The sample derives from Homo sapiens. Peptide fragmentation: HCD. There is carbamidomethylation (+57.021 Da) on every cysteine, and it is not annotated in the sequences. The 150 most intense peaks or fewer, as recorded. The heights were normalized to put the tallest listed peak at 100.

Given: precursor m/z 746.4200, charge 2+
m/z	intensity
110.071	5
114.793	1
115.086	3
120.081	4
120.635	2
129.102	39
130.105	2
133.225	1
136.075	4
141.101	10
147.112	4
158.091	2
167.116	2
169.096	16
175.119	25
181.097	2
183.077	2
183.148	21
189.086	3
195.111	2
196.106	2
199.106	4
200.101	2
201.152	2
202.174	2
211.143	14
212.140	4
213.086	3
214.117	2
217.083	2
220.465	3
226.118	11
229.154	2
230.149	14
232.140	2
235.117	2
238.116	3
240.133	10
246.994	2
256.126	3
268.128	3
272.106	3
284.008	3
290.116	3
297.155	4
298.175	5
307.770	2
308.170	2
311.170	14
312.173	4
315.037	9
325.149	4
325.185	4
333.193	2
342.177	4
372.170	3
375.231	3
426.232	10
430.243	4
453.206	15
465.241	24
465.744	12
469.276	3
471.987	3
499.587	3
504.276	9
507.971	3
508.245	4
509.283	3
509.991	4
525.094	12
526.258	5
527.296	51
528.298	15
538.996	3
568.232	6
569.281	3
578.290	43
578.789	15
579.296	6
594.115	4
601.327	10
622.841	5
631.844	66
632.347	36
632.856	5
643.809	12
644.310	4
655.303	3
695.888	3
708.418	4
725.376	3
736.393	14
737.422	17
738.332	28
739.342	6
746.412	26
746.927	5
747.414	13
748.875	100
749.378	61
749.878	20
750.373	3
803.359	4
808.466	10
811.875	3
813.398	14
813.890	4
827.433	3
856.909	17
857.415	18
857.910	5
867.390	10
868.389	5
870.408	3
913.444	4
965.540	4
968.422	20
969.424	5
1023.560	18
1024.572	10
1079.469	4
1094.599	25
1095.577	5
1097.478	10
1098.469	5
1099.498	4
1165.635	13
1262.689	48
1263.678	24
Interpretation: TKPAAGGTAPLPPWK 99%
Modified residues: none
Matched intensity: 31%
Backbone bonds with an ion: 11 of 14
Protein: Zyxin (ZYX, Q15942)
Protein positions: 187-201
Taxon: Homo sapiens
Order not shown by the fragments: G6-T8, P10-L11
Fragment matches: y1 = 147.11, y2 = 333.19, y3 = 430.24, y4 = 527.30, y6 = 737.42, y7 = 808.47, y10 = 1023.56, y11 = 1094.60, y12 = 1165.64, y13 = 1262.69, y13++ = 631.84, y14++ = 695.89, b2 = 230.15, b5 = 469.28, b11 = 965.54, y1-H2O = 129.10, y4-H2O = 509.28, y13-H2O++ = 622.84, b2-H2O = 212.14, internal-AAG = 200.10, internal-PAA = 240.13, internal-PAAG = 297.16, y1-H2O isotope = 130.11, y4 isotope = 528.30, y13++ isotope = 632.35, y10 isotope = 1024.57